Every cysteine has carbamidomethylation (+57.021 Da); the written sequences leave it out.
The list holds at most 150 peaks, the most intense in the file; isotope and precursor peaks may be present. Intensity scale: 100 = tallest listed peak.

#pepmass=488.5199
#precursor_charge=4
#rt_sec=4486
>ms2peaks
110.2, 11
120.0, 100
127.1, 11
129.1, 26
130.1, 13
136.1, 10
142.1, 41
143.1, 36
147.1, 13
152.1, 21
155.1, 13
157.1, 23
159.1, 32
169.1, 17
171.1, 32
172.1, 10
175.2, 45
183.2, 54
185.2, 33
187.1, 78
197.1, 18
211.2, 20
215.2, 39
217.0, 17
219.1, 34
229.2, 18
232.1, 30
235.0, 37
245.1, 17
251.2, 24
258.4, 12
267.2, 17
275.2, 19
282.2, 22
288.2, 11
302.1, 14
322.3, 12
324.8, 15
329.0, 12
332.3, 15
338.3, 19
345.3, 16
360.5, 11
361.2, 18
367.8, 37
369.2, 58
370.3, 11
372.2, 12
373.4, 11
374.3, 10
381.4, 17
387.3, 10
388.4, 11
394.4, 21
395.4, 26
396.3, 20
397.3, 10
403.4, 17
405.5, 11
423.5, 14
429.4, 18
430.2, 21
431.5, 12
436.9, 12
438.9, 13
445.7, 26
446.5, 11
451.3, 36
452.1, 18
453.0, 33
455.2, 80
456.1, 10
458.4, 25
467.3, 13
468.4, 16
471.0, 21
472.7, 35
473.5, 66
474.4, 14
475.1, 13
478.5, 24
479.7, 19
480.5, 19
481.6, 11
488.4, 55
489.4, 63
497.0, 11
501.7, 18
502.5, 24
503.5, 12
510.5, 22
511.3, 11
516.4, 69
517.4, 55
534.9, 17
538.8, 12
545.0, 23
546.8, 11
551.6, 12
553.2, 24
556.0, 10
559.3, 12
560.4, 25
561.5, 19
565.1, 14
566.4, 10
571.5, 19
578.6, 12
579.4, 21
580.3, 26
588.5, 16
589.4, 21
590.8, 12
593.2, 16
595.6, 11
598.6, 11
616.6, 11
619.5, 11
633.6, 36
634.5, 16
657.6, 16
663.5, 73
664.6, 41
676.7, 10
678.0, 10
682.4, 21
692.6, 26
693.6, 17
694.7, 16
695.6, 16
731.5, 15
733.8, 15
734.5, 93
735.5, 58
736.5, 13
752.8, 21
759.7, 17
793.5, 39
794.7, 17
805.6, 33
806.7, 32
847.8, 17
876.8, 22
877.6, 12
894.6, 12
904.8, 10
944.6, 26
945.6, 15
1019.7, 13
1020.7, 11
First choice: LTTLGN[+0.9840]HLGVPIAFFHGR
Chance of being right: 85%
Elemental formula: C91H139N25O23 | Calculated monoisotopic mass: 1950.0476 Da | Mass error: +1.5 ppm | Matched intensity: 26% | Protein: Phosphoenolpyruvate carboxylase (ppc, A0A1S1P929) | Protein positions: 599-616 | Organism: Methylorubrum extorquens | Neutral mass: 1950.050 Da | Residues whose order the peaks leave open: L1-T2, T3-L4, G5-N6, H7-G9, P11-I12
Identified fragments: 110.2 (immonium H), 120.0 (immonium F), 175.2 (y_1), 185.2 (y_3^2), 215.2 (b_2), 232.1 (y_2), 367.8 (y_10^3 or y_6^2), 369.2 (y_3), 370.3 (y_3 isotope), 429.4 (b_4), 451.3 (y_12^3), 455.2 (b_9^2), 468.4 (b_5-H2O), 516.4 (y_4), 663.5 (y_5), 664.6 (y_5 isotope), 734.5 (y_6), 735.5 (y_6 isotope), 944.6 (y_8), 945.6 (y_8 isotope)

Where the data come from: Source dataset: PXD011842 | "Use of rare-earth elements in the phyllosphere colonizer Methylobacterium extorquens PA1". Source species: Methylorubrum extorquens PA1. Recorded for this sample: strain: PA1; material: bacterial cells. The sample was digested using trypsin. The instrument in this experiment was Orbitrap Fusion; ions were fragmented by HCD. The fragment scans are low resolution (about ±0.5 m/z).